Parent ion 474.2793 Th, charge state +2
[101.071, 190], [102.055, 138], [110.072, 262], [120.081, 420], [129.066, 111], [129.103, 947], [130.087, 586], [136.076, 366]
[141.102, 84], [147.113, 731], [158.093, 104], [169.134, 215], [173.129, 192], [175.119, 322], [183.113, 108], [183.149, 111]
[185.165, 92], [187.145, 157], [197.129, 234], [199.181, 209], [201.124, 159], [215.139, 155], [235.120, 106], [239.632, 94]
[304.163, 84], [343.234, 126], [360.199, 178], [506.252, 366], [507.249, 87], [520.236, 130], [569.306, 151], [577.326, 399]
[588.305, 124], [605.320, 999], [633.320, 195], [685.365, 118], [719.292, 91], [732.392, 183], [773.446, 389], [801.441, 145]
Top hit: RWYVPVK
Estimated confidence: 85%
Close rivals: other, 15%
Molecular formula: C47H70N12O9
Error: +5.5 ppm
Intensity explained: 51%
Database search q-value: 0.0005
From protein: Phosphatidylinositol-glycan-specific phospholipase D (GPLD1, P80108)
Location: 181-187
Peak annotations: y1-H2O = 129.103; y1-NH3 = 130.087; imm(Y) = 136.076; y1 = 147.113; y3 = 343.234; b3 = 506.252; a4 = 577.326; b4 = 605.320; a6 = 773.446; b6 = 801.441

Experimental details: The sample is from Homo sapiens. Recorded for this sample: material: cells; health: clear cell renal cell carcinoma; treatment: anti-PAX8 pull-down. Proteolysis was carried out with trypsin. Precursors were fragmented using HCD; instrument: Q Exactive.